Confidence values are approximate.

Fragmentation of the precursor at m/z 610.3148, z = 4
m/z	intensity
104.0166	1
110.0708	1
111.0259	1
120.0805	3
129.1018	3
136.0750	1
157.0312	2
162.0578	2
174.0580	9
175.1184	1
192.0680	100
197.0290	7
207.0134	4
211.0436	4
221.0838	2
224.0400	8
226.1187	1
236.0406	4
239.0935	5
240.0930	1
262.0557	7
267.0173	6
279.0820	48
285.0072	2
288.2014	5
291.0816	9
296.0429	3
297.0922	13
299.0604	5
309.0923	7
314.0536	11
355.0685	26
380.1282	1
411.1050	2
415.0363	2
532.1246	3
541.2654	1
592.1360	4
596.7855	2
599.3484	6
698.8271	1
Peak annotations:
- 599.3484: y5
- 288.2014: y2
- 120.0805: imm F
- 596.7855: b10 2+
- 175.1184: y1
- 110.0708: imm H
- 698.8271: b12 2+
Possible peptides: {"VKETHQDEPQFGLQTTPVDLR": "90%"}
Modified residues: none
Molecular formula: C106H168N30O36
Monoisotopic mass: 2437.2238 Da
Error: +2.6 ppm
Matched intensity: 6%
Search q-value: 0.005
Precursor neutral mass: 2437.230 Da
Order not fixed by the main ion series: V1-Q10, F11-G12, L13-T16, P17-D19

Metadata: The peptides come from proteins digested with trypsin. The peptides were measured on Q Exactive HF.